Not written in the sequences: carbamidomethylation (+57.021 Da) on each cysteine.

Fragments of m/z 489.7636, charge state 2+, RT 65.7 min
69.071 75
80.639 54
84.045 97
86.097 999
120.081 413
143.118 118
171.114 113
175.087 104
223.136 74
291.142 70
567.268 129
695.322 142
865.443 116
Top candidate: IGIQMNFR (prob. 0.99)
Bond coverage: 4 of 7; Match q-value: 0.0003; Taxon: Streptococcus pneumoniae
What each peak is: imm. Q-NH3 = 84.045 | imm. L/I = 86.097 | imm. F = 120.081 | a2 = 143.118 | b2 = 171.114 | y4 = 567.268 | y5 = 695.322 | y7 = 865.443

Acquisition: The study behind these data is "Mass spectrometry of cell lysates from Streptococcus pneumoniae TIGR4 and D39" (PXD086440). The study's record names Streptococcus pneumoniae TIGR4 and Streptococcus pneumoniae D39. Experimental condition: strain: TIGR4; genotype: wild type; material: cell lysate; extract: size-exclusion fractions 4-5, >10 kDa, SDS-PAGE band. The peptides come from proteins digested with trypsin. Acquisition instrument: Q Exactive HF.